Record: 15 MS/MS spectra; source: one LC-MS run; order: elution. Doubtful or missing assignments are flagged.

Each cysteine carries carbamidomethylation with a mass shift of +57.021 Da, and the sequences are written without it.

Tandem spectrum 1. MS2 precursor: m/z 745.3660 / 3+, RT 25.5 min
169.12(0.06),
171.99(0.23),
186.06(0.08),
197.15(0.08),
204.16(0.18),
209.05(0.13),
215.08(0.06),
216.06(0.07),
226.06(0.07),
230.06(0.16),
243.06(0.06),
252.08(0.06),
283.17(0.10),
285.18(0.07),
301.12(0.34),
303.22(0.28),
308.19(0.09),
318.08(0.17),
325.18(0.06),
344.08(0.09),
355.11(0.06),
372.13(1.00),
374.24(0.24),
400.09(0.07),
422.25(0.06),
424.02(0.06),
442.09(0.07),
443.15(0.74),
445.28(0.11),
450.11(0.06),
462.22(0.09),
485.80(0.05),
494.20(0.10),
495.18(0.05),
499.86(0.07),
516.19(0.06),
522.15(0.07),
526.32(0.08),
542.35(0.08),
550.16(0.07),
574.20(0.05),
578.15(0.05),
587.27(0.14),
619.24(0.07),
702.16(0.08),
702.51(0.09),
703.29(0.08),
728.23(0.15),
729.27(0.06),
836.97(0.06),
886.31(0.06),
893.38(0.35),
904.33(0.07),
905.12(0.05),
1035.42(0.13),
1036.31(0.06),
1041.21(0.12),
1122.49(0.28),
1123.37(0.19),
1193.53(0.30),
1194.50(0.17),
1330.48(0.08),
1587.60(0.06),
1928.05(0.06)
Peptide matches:
- [+43.0058]-GAAGGHTATHHASAAPARPQPVE	low, 40%
Neutral mass: 2233.076 Da
Peak labels:
| m/z | ion |
|---|---|
| 344.08 | y3 |
| 893.38 | y8 |
| 1035.42 | y10 |
| 1122.49 | y11 |
| 1193.53 | y12 |
| 1330.48 | y13 |
| 171.99 | b2 |
| 243.06 | b3 |
| 494.20 | b6 |
| 904.33 | b10 |
| 230.06 | y2-NH3 |
| 578.15 | b7-NH3 |
| 886.31 | b10-H2O |
| 215.08 | a3 |
| 1036.31 | y10+i |
| 1123.37 | y11+i |
| 1194.50 | y12+i |

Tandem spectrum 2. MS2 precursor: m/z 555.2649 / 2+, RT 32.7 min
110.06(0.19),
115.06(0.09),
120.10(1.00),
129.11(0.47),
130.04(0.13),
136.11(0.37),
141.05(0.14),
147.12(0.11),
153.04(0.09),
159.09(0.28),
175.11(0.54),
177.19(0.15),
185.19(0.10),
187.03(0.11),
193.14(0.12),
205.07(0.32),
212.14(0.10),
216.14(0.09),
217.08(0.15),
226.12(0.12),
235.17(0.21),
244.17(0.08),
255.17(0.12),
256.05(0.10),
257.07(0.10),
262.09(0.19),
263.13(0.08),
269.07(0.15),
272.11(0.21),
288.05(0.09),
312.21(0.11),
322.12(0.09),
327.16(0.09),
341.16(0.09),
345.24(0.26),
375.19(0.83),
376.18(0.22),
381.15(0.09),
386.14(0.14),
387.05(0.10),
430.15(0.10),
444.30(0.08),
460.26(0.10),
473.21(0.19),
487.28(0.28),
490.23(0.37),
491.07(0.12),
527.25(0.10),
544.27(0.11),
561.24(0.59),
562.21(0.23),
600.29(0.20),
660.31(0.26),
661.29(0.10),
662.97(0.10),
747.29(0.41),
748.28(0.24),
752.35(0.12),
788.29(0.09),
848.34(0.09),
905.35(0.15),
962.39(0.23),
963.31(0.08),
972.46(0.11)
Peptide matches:
- FGGTSVAN[+0.9840]AER	high, 90%
Backbone bonds with an ion: 9 of 10
Neutral mass: 1108.515 Da
Peak labels:
| m/z | ion |
|---|---|
| 175.11 | y1 |
| 375.19 | y3 |
| 490.23 | y4 |
| 561.24 | y5 |
| 660.31 | y6 |
| 747.29 | y7 |
| 848.34 | y8 |
| 905.35 | y9 |
| 962.39 | y10 |
| 205.07 | b2 |
| 262.09 | b3 |
| 473.21 | y4-NH3 |
| 187.03 | b2-H2O |
| 244.17 | b3-H2O |
| 788.29 | b9-H2O |
| 376.18 | y3+i |
| 491.07 | y4+i |
| 562.21 | y5+i |
| 661.29 | y6+i |
| 748.28 | y7+i |
| 963.31 | y10+i |

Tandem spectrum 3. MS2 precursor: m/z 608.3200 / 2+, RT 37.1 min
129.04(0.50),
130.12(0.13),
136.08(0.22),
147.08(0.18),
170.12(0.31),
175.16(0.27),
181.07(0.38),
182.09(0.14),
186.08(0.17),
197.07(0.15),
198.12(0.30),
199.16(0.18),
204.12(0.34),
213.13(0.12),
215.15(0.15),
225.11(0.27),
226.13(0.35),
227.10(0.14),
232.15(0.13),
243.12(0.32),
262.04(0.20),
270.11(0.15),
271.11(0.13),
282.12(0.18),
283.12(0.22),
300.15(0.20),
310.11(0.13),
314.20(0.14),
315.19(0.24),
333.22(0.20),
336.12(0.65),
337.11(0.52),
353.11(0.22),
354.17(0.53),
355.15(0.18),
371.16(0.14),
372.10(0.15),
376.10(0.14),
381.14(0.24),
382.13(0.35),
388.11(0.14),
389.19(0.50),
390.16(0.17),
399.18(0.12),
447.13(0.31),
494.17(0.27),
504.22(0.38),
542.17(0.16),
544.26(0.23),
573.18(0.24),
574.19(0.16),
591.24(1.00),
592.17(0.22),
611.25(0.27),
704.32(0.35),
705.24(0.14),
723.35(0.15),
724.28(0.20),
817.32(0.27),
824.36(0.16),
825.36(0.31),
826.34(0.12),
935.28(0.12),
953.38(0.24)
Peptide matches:
- QNGVLISN[+0.9840]GQGK	high, 95%
Backbone bonds with an ion: 10 of 11
Neutral mass: 1214.625 Da
Peak labels:
| m/z | ion |
|---|---|
| 147.08 | y1 |
| 204.12 | y2 |
| 389.19 | y4 |
| 504.22 | y5 |
| 591.24 | y6 |
| 704.32 | y7 |
| 817.32 | y8 |
| 544.26 | y11²⁺ |
| 243.12 | b2 |
| 300.15 | b3 |
| 399.18 | b4 |
| 129.04 | y1-H2O |
| 186.08 | y2-H2O |
| 314.20 | y3-H2O |
| 315.19 | y3-NH3 |
| 225.11 | b2-H2O |
| 226.13 | b2-NH3 |
| 282.12 | b3-H2O |
| 283.12 | b3-NH3 |
| 381.14 | b4-H2O |
| 382.13 | b4-NH3 |
| 494.17 | b5-H2O |
| 215.15 | a2 |
| 371.16 | a4 or y4-H2O |
| 390.16 | y4+i |
| 592.17 | y6+i |
| 705.24 | y7+i |

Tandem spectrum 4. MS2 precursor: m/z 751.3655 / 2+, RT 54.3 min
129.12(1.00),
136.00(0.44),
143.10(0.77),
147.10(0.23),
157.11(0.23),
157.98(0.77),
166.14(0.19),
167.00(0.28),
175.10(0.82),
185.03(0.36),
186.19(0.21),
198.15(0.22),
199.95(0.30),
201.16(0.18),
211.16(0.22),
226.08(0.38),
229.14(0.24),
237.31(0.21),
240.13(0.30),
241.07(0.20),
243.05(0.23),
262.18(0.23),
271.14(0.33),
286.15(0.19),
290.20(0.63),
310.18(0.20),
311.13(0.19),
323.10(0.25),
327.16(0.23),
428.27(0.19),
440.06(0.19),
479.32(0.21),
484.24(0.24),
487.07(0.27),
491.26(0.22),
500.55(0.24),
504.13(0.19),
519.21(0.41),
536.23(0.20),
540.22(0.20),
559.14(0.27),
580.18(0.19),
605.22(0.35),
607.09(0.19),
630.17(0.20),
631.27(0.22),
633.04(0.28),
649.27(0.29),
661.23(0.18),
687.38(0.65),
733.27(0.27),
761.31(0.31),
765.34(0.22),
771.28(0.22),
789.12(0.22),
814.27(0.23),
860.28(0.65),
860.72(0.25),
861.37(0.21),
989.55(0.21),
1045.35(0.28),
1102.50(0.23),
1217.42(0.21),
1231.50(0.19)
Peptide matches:
- [+43.0058]-NLDAGKAGVEVDDR	high, 85%
Backbone bonds with an ion: 9 of 13
Neutral mass: 1500.716 Da
Peak labels:
| m/z | ion |
|---|---|
| 175.10 | y1 |
| 290.20 | y2 |
| 504.13 | y4 |
| 633.04 | y5 |
| 789.12 | y7 |
| 860.28 | y8 |
| 1045.35 | y10 |
| 1231.50 | y12 |
| 157.98 | b1 |
| 271.14 | b2 |
| 157.11 | y1-H2O |
| 487.07 | y4-NH3 |
| 771.28 | y7-H2O |
| 440.06 | b4-NH3 |
| 243.05 | a2 |

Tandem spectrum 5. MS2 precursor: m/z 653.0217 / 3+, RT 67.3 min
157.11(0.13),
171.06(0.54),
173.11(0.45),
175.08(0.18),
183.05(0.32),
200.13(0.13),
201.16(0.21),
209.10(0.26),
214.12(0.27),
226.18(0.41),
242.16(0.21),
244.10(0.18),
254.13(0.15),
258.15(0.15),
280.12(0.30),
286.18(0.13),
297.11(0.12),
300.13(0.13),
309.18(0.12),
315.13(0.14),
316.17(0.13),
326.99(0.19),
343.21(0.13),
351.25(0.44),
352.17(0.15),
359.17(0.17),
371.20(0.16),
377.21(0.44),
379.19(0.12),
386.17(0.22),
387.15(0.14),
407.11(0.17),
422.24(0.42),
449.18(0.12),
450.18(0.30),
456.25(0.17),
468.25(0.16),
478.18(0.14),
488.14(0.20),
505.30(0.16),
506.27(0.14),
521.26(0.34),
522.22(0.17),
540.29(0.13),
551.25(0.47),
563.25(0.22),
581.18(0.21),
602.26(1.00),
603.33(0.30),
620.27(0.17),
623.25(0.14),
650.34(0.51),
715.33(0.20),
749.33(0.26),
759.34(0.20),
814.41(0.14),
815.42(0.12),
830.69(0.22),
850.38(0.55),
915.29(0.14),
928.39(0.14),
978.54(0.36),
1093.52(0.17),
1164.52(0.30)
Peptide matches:
- VAAAHAVHN[+0.9840]GLTVLPQTEK	very high, 98%
Backbone bonds with an ion: 11 of 18
Neutral mass: 1956.043 Da
Peak labels:
| m/z | ion |
|---|---|
| 377.21 | y3 |
| 505.30 | y4 |
| 602.26 | y5 |
| 715.33 | y6 |
| 814.41 | y7 |
| 171.06 | b2 |
| 242.16 | b3 |
| 450.18 | b5 |
| 521.26 | b6 |
| 620.27 | b7 |
| 379.19 | b8²⁺ |
| 258.15 | y2-H2O |
| 359.17 | y3-H2O |
| 456.25 | b10-H2O²⁺ |
| 563.25 | b12-H2O²⁺ |
| 214.12 | a3 |
| 422.24 | a5 |
| 603.33 | y5+i |

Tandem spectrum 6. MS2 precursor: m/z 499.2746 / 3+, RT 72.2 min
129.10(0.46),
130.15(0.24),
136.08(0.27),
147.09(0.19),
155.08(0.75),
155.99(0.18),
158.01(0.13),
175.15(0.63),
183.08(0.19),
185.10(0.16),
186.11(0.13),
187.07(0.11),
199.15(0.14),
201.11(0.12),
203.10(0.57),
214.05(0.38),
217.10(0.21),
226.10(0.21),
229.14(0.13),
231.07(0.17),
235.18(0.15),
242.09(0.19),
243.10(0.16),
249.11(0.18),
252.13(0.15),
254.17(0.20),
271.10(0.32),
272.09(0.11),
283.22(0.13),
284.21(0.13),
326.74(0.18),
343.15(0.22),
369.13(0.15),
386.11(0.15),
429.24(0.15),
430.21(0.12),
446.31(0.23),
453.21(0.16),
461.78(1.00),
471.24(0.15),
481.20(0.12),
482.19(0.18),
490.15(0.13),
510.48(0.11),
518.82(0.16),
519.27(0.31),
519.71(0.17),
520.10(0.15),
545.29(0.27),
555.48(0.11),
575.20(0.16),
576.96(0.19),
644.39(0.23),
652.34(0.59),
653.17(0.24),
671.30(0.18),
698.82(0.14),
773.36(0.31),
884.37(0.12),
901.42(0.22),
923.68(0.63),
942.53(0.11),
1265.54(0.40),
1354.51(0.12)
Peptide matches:
- VMIDN[+0.9840]NRPPAVLR	high, 90%
- VMIDNN[+0.9840]RPPAVLR	very low, 10%
Backbone bonds with an ion: 8 of 12
Neutral mass: 1494.802 Da
Peak labels, taking the likeliest candidate:
| m/z | ion |
|---|---|
| 175.15 | y1 |
| 652.34 | y6 |
| 326.74 | y6²⁺ |
| 461.78 | y8²⁺ |
| 519.27 | y9²⁺ |
| 576.96 | y10²⁺ |
| 1265.54 | y11 |
| 698.82 | y12²⁺ |
| 231.07 | b2 |
| 471.24 | b8²⁺ |
| 158.01 | y1-NH3 |
| 271.10 | y2-NH3 |
| 369.13 | y3-H2O |
| 203.10 | a2 |
| 555.48 | b10²⁺ or y5 |
| 653.17 | y6+i |

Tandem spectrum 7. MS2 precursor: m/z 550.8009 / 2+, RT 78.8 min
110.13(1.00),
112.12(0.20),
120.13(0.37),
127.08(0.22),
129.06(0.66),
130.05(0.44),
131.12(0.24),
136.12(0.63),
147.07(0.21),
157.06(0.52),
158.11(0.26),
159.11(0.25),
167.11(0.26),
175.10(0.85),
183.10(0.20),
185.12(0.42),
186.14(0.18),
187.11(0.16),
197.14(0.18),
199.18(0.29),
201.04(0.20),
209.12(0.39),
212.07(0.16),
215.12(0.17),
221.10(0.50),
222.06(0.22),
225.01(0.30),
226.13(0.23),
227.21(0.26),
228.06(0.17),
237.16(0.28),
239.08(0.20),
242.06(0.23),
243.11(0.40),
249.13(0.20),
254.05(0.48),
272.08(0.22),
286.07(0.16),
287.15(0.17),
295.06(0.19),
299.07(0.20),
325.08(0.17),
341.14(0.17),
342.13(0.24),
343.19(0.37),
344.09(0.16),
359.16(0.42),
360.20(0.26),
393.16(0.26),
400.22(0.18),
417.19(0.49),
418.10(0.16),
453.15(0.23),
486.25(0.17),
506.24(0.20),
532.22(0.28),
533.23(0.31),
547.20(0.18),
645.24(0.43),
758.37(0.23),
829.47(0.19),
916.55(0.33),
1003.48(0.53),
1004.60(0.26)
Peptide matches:
- PSSAILDIER	very high, 99%
Backbone bonds with an ion: 8 of 9
Neutral mass: 1099.587 Da
Peak labels:
| m/z | ion |
|---|---|
| 175.10 | y1 |
| 417.19 | y3 |
| 532.22 | y4 |
| 645.24 | y5 |
| 758.37 | y6 |
| 829.47 | y7 |
| 916.55 | y8 |
| 1003.48 | y9 |
| 185.12 | b2 |
| 272.08 | b3 |
| 343.19 | b4 |
| 286.07 | y2-H2O |
| 287.15 | y2-NH3 |
| 400.22 | y3-NH3 |
| 167.11 | b2-H2O |
| 254.05 | b3-H2O |
| 325.08 | b4-H2O |
| 157.06 | a2 |
| 418.10 | y3+i |
| 1004.60 | y9+i |

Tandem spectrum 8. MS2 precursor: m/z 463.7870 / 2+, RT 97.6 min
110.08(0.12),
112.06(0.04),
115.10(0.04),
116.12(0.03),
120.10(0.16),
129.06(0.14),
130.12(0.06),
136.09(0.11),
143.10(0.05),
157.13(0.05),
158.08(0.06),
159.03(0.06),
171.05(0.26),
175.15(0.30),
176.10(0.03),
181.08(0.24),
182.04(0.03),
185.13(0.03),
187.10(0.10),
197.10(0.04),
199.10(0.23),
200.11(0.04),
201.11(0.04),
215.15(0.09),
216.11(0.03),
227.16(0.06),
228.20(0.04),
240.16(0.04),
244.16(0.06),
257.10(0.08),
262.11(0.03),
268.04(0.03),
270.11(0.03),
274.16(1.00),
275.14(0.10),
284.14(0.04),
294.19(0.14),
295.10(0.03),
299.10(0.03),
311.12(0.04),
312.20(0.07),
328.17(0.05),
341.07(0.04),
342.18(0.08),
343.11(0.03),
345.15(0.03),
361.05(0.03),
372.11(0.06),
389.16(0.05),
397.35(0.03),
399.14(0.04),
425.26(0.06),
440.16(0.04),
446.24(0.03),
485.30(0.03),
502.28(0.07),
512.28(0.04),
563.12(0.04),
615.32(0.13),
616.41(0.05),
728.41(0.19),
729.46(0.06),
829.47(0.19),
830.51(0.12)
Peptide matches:
- PTLLLDVR	very high, 99%
Backbone bonds with an ion: 7 of 7
Neutral mass: 925.559 Da
Peak labels:
| m/z | ion |
|---|---|
| 175.15 | y1 |
| 274.16 | y2 |
| 389.16 | y3 |
| 502.28 | y4 |
| 615.32 | y5 |
| 728.41 | y6 |
| 829.47 | y7 |
| 199.10 | b2 |
| 312.20 | b3 |
| 425.26 | b4 |
| 157.13 | y1-H2O |
| 158.08 | y1-NH3 |
| 257.10 | y2-NH3 |
| 485.30 | y4-NH3 |
| 181.08 | b2-H2O |
| 294.19 | b3-H2O |
| 171.05 | a2 |
| 284.14 | a3 |
| 616.41 | y5+i |
| 729.46 | y6+i |
| 830.51 | y7+i |

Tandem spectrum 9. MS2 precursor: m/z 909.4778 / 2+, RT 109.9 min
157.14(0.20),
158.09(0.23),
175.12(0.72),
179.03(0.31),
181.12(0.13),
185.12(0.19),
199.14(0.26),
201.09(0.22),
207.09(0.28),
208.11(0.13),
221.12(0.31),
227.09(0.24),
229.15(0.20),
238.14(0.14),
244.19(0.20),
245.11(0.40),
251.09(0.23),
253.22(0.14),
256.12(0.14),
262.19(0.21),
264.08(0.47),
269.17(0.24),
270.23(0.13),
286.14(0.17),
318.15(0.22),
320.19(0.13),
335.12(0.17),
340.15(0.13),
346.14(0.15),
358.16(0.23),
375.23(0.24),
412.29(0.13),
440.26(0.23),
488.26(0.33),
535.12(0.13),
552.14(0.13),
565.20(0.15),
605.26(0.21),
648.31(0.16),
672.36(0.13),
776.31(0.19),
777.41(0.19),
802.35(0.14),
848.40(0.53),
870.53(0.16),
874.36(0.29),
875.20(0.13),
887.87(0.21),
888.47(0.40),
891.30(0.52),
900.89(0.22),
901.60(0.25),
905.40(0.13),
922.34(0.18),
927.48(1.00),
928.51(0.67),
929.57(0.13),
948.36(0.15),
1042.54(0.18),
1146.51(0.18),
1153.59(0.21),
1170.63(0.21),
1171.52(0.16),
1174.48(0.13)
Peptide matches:
- [+43.0058]-YGVERQDGPTALILSR	high, 85%
Backbone bonds with an ion: 11 of 15
Neutral mass: 1816.941 Da
Peak labels:
| m/z | ion |
|---|---|
| 175.12 | y1 |
| 262.19 | y2 |
| 375.23 | y3 |
| 488.26 | y4 |
| 672.36 | y6 |
| 870.53 | y8 |
| 927.48 | y9 |
| 1042.54 | y10 |
| 1170.63 | y11 |
| 207.09 | b1 |
| 264.08 | b2 |
| 648.31 | b5 |
| 776.31 | b6 |
| 891.30 | b7 |
| 948.36 | b8 |
| 1146.51 | b10 |
| 157.14 | y1-H2O |
| 158.09 | y1-NH3 |
| 245.11 | y2-NH3 |
| 358.16 | y3-NH3 |
| 1153.59 | y11-NH3 |
| 874.36 | b7-NH3 |
| 179.03 | a1 |
| 335.12 | a3 |
| 875.20 | b7-NH3+i |
| 928.51 | y9+i |
| 1171.52 | y11+i |

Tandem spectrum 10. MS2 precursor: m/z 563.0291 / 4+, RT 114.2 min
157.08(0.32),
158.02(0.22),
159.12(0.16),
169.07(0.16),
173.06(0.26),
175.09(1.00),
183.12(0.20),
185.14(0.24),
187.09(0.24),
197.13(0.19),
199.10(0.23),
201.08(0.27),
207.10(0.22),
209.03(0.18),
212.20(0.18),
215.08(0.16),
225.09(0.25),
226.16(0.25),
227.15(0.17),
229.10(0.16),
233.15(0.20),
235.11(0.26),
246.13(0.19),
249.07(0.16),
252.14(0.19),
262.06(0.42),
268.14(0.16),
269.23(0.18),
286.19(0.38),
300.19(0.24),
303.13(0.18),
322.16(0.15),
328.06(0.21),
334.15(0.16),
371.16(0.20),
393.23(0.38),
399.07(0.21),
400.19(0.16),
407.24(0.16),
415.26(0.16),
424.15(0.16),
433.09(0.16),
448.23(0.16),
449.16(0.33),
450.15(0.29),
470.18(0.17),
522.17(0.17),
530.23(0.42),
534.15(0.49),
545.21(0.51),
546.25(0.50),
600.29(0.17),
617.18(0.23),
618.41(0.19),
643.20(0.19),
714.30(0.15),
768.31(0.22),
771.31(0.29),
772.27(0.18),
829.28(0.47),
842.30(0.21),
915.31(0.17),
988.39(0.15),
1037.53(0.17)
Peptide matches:
- [+43.0058]-NKAELDEYREELVSHFAR	high, 85%
Backbone bonds with an ion: 8 of 17
Neutral mass: 2248.087 Da
Peak labels:
| m/z | ion |
|---|---|
| 175.09 | y1 |
| 246.13 | y2 |
| 393.23 | y3 |
| 197.13 | y3²⁺ |
| 530.23 | y4 |
| 617.18 | y5 |
| 829.28 | y7 |
| 768.31 | y12²⁺ |
| 286.19 | b2 |
| 714.30 | b6 |
| 545.21 | b13³⁺ |
| 157.08 | y1-H2O |
| 229.10 | y2-NH3 |
| 600.29 | y5-NH3 |
| 268.14 | b2-H2O |
| 988.39 | b8-H2O |
| 415.26 | y7²⁺ or y10³⁺ |

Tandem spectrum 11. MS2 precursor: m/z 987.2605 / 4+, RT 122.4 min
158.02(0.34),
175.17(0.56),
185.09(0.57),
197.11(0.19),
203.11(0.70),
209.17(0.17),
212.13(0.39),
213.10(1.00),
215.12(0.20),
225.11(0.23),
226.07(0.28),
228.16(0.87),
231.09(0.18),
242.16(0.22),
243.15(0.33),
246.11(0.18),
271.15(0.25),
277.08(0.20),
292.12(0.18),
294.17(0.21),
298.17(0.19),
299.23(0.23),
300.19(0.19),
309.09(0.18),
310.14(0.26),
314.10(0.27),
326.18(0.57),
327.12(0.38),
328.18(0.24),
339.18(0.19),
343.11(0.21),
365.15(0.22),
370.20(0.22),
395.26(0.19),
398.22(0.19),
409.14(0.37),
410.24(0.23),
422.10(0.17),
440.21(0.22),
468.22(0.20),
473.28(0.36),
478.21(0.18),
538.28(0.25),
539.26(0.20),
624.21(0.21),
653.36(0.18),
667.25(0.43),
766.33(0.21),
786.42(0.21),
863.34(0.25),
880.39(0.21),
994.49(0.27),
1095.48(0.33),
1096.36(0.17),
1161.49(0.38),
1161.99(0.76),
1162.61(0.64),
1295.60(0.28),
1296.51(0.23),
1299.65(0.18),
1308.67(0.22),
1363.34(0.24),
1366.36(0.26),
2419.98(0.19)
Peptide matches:
- MVKNPDIVAGVAALKDHRPYVVGFAAETNNVEEYAR as its M+2 isotope	high, 90%
Backbone bonds with an ion: 14 of 35
Neutral mass: 3945.013 Da (M+2 peak)
Peak labels:
| m/z | ion |
|---|---|
| 175.17 | y1 |
| 246.11 | y2 |
| 409.14 | y3 |
| 538.28 | y4 |
| 667.25 | y5 |
| 766.33 | y6 |
| 880.39 | y7 |
| 994.49 | y8 |
| 1095.48 | y9 |
| 1295.60 | y11 |
| 1161.99 | y20²⁺ |
| 231.09 | b2 |
| 473.28 | b4 |
| 343.11 | b6²⁺ |
| 228.16 | y2-H2O |
| 863.34 | y7-NH3 |
| 1366.36 | y24-H2O²⁺ |
| 213.10 | b2-H2O |
| 203.11 | a2 |
| 1096.36 | y9+i |
| 1296.51 | y11+i |

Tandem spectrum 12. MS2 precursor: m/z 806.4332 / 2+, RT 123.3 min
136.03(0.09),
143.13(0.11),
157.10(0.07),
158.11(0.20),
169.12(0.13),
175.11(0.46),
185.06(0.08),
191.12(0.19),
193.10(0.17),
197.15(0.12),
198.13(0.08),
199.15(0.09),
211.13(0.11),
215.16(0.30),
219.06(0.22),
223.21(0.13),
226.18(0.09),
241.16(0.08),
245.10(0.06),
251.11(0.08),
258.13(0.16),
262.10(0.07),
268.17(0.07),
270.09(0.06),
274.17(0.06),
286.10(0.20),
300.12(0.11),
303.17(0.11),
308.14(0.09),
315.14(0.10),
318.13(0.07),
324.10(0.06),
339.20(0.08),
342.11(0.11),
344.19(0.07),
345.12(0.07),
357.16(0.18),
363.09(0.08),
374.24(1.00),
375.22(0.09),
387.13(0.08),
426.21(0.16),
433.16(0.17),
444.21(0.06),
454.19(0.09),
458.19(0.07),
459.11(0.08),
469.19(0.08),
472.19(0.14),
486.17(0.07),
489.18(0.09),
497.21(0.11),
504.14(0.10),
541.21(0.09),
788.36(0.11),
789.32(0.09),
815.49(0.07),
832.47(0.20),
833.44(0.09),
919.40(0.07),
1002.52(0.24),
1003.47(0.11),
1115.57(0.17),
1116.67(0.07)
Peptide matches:
- [+43.0058]-GGTTHLGLPVFNTVR	moderate, 80%
Neutral mass: 1610.852 Da
Peak labels:
| m/z | ion |
|---|---|
| 175.11 | y1 |
| 274.17 | y2 |
| 375.22 | y3 |
| 489.18 | y4 |
| 832.47 | y7 |
| 1002.52 | y9 |
| 1115.57 | y10 |
| 497.21 | b5 |
| 157.10 | y1-H2O |
| 357.16 | y3-H2O |
| 472.19 | y4-NH3 |
| 815.49 | y7-NH3 |
| 241.16 | b3-H2O |
| 342.11 | b4-H2O |
| 469.19 | a5 |
| 158.11 | b2 or y1-NH3 |
| 833.44 | y7+i |
| 1003.47 | y9+i |
| 1116.67 | y10+i |

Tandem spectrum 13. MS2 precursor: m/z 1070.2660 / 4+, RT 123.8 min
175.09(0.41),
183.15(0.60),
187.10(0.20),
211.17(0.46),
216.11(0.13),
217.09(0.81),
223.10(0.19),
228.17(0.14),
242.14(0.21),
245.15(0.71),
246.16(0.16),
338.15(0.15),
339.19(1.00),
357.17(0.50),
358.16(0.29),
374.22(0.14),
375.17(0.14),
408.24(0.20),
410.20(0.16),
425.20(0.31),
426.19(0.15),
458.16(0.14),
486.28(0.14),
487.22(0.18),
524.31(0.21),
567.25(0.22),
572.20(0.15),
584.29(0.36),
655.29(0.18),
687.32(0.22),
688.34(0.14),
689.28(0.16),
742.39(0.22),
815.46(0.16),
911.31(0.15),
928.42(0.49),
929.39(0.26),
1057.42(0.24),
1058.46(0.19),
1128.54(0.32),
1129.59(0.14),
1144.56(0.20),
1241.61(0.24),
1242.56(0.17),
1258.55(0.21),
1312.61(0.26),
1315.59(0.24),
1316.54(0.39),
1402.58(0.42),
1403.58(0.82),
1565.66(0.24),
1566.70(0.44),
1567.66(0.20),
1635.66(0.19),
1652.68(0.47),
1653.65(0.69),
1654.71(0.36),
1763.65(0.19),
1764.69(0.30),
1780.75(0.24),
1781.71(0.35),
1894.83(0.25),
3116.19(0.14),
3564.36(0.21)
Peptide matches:
- FIEQDPEGQYGLEAAFRSVFPIQSYSGNSELQYVSYR as its M+3 isotope	high, 90%
Backbone bonds with an ion: 16 of 36
Neutral mass: 4277.035 Da (M+3 peak)
Peak labels:
| m/z | ion |
|---|---|
| 175.09 | y1 |
| 338.15 | y2 |
| 425.20 | y3 |
| 524.31 | y4 |
| 687.32 | y5 |
| 815.46 | y6 |
| 928.42 | y7 |
| 1057.42 | y8 |
| 1144.56 | y9 |
| 1258.55 | y10 |
| 1315.59 | y11 |
| 1402.58 | y12 |
| 1565.66 | y13 |
| 1652.68 | y14 |
| 1780.75 | y15 |
| 689.28 | b12²⁺ |
| 1312.61 | b23²⁺ |
| 1566.70 | b28²⁺ |
| 1241.61 | y10-NH3 |
| 1635.66 | y14-NH3 |
| 1763.65 | y15-NH3 |
| 408.24 | y6²⁺ or y3-NH3 |
| 929.39 | y7+i |
| 1058.46 | y8+i |
| 1242.56 | y10-NH3+i |

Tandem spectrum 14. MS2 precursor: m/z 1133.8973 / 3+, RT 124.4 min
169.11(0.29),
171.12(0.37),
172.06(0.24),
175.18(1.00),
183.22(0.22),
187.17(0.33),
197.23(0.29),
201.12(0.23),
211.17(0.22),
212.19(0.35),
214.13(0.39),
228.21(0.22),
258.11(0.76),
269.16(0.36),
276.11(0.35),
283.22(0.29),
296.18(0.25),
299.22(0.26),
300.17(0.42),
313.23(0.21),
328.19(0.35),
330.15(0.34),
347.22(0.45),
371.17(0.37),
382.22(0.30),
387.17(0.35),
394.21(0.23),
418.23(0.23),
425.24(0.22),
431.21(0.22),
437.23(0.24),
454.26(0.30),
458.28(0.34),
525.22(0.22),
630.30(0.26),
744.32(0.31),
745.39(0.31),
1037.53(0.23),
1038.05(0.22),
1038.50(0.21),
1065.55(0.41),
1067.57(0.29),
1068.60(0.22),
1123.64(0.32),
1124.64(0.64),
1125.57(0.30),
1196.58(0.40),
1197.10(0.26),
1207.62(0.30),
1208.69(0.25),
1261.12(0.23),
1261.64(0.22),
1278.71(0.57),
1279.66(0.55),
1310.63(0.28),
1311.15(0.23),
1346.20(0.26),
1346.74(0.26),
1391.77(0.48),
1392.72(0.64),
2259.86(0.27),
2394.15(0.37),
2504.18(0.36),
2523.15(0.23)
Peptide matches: unknown
Neutral mass: 3398.670 Da

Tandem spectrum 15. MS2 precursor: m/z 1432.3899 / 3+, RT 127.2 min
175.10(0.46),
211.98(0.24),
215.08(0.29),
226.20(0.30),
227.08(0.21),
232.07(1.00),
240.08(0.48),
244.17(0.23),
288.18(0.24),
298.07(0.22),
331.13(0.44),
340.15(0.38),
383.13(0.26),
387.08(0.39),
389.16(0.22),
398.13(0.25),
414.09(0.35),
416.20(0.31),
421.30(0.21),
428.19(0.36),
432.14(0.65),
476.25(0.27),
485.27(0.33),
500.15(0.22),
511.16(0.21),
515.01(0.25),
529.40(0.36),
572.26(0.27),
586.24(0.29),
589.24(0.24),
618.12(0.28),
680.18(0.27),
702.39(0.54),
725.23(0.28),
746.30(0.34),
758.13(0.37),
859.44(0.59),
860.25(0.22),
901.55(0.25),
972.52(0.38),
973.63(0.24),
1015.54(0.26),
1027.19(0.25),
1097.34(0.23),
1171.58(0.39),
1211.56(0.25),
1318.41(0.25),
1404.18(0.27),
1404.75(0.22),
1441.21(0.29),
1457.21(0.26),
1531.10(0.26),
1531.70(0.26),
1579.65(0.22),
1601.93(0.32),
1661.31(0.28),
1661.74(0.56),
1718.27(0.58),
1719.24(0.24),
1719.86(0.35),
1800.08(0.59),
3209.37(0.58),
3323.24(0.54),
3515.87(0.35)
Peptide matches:
- ACVTADKIILMQAANTGLTEGSTPNGNDYDRDVVIISTLR as its M+2 isotope	high, 85%
Backbone bonds with an ion: 17 of 39
Neutral mass: 4294.148 Da (M+2 peak)
Peak labels:
| m/z | ion |
|---|---|
| 175.10 | y1 |
| 288.18 | y2 |
| 389.16 | y3 |
| 476.25 | y4 |
| 589.24 | y5 |
| 702.39 | y6 |
| 1015.54 | y9 |
| 1171.58 | y10 |
| 586.24 | y10²⁺ |
| 1211.56 | y22²⁺ |
| 1404.18 | y26²⁺ |
| 1661.74 | y31²⁺ |
| 1718.27 | y32²⁺ |
| 232.07 | b2 |
| 331.13 | b3 |
| 432.14 | b4 |
| 618.12 | b6 |
| 746.30 | b7 |
| 859.44 | b8 |
| 972.52 | b9 |
| 572.26 | y5-NH3 |
| 414.09 | b4-H2O |
| 485.27 | b5-H2O |
| 421.30 | b8-H2O²⁺ |
| 860.25 | b8+i |
| 973.63 | b9+i |

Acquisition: Species sampled: Escherichia coli. Proteins were proteolysed with trypsin. The instrument used was Orbitrap Fusion Lumos. Expect fragment mass errors of up to 0.5 m/z.